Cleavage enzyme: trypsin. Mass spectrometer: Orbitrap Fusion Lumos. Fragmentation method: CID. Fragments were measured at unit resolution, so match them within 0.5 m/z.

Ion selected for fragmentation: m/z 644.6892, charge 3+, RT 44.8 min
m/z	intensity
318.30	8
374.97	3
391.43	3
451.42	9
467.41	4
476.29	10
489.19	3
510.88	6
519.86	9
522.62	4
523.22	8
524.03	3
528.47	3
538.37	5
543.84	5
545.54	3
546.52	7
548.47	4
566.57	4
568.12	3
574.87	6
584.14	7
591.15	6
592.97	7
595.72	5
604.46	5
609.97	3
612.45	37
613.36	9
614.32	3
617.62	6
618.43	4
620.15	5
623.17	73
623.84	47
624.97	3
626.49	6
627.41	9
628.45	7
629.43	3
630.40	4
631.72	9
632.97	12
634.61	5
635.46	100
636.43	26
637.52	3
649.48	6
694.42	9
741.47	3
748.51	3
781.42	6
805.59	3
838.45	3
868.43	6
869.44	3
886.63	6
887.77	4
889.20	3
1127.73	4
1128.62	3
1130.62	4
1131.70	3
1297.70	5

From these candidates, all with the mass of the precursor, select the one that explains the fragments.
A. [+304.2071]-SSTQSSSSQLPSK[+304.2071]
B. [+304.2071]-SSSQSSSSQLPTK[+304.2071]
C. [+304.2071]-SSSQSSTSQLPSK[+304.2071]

C - [+304.2071]-SSSQSSTSQLPSK[+304.2071]. In terms of matched b and y ions, the counts are 8 for A, 8 for B and 12 for C.

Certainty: firm
Assigned peaks:
* 318.30 = y3²⁺
* 451.42 = y1
* 476.29 = b7-H2O²⁺
* 519.86 = b8-H2O²⁺
* 592.97 = b9²⁺
* 635.46 = y3
* 636.43 = y3 13C
* 649.48 = b10²⁺
* 694.42 = b4
* 741.47 = b12²⁺
* 748.51 = y4
* 781.42 = b5
* 868.43 = b6
* 869.44 = b6 13C
* 1297.70 = b10